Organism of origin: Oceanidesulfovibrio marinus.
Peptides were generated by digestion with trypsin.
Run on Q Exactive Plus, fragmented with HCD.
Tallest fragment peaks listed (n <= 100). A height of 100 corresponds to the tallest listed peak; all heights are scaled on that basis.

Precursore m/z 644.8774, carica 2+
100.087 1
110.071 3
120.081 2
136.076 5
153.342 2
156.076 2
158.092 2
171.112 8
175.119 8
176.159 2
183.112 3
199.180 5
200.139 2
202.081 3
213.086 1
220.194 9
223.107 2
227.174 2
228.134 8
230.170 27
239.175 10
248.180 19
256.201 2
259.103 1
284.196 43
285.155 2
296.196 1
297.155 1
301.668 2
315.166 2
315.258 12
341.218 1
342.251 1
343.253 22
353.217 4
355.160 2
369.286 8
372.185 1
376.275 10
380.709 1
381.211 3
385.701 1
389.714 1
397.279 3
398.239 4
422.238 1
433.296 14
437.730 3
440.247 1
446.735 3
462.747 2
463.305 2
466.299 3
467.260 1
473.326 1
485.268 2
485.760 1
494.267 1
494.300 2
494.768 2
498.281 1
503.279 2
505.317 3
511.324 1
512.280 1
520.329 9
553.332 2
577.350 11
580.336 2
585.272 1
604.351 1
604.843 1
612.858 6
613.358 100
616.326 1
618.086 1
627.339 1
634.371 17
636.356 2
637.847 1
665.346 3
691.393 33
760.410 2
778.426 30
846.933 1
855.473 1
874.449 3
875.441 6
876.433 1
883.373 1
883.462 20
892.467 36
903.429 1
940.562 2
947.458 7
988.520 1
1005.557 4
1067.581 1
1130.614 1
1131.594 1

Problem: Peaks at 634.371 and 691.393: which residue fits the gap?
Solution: Peak-to-peak difference 57.022; matches glycine (G), residue mass 57.021.

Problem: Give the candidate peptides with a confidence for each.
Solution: IGLINSGGGSGK(tmt)
Assignment confidence: confident

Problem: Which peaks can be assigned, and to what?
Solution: 171.11 -> b2, 199.18 -> LI-CO internal, 200.14 -> IN-CO internal, 202.08 -> NS internal, 227.17 -> LI internal, 228.13 -> IN internal, 230.17 -> cleaved tag, 256.20 -> a3, 259.10 -> NSG internal, 284.20 -> b3, 297.16 -> INS-H2O internal, 315.17 -> INS internal, 341.22 -> LIN internal, 369.29 -> a4, 372.19 -> INSG internal, 376.28 -> y1, 380.71 -> y7-H2O²⁺, 389.71 -> y7²⁺, 397.28 -> b4, 398.24 -> GLIN internal, 433.30 -> y2, 437.73 -> y8-H2O²⁺, 446.74 -> y8²⁺, 494.30 -> b5-NH3, 494.77 -> y9-NH3²⁺, 503.28 -> y9²⁺, 511.32 -> b5, 520.33 -> y3, 577.35 -> y4, 634.37 -> y5, 636.36 -> parent-NH3²⁺, 691.39 -> y6, 760.41 -> y7-H2O, 778.43 -> y7, 874.45 -> y8-H2O, 875.44 -> y8-NH3, 892.47 -> y8, 988.52 -> y9-NH3, 1005.56 -> y9

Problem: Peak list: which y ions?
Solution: y1, y2, y3, y4, y5, y6, y7, y8 and y9.

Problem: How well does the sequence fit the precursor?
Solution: Using the theoretical m/z of 644.8748, one obtains an error of +4.1 ppm.

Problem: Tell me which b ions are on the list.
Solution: b2, b3, b4 and b5.